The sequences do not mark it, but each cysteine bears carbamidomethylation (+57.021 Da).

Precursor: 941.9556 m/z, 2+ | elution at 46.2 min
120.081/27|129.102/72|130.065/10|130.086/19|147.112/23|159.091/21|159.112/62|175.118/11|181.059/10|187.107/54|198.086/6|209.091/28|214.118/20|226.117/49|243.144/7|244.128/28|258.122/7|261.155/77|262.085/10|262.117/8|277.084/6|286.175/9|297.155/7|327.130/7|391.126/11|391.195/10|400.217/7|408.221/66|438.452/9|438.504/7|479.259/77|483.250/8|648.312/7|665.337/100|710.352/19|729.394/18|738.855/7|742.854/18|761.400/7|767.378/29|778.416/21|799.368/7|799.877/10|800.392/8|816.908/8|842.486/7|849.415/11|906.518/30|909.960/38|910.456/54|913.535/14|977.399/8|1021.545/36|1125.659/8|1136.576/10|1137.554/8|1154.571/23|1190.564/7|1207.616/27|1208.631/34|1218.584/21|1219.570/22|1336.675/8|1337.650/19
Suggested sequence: SVVNM(ox)EWDKIWAFNK, 99%
Modifications: oxidation on M5
Formula: C87H127N21O24S
Calculated mass: 1881.9084 Da
Bonds covered: 13 of 14
From protein: Bifunctional glutamate/proline--tRNA ligase (EPRS1, P07814)
Observed mass: 1881.897 Da
Stretches of unproven order: S1-V2
Annotated peaks:
y(1) 147.11
y(2) 261.16
y(3) 408.22
y(4) 479.26
y(5) 665.34
y(6) 778.42
y(7) 906.52
y(8) 1021.55
y(9) 1207.62
y(10) 1336.68
y(12)++ 799.37
b(2) 187.11
b(3) 286.18
b(4) 400.22
b(8) 977.40
b(10) 1218.58
y(1)-H2O 129.10
y(1)-NH3 130.09
y(2)-H2O 243.14
y(2)-NH3 244.13
y(3)-NH3 391.20
y(5)-NH3 648.31
y(6)-NH3 761.40
y(12)-CH4SO++ 767.38
b(5)-CH4SO 483.25
b(10)-CH4SO 1154.57
a(2) 159.11
parent-CH4SO++ 909.96
internal VN 214.12
internal WA 258.12
internal NM(ox) 262.09
internal FN 262.12
internal M(ox)E 277.08
internal NM(ox)E 391.13
imm F 120.08
imm W 159.09
y(12)++ 13C 799.88
parent-CH4SO++ 13C 910.46

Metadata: Sample origin: Homo sapiens. Proteolysis: trypsin. The fragments were produced by HCD.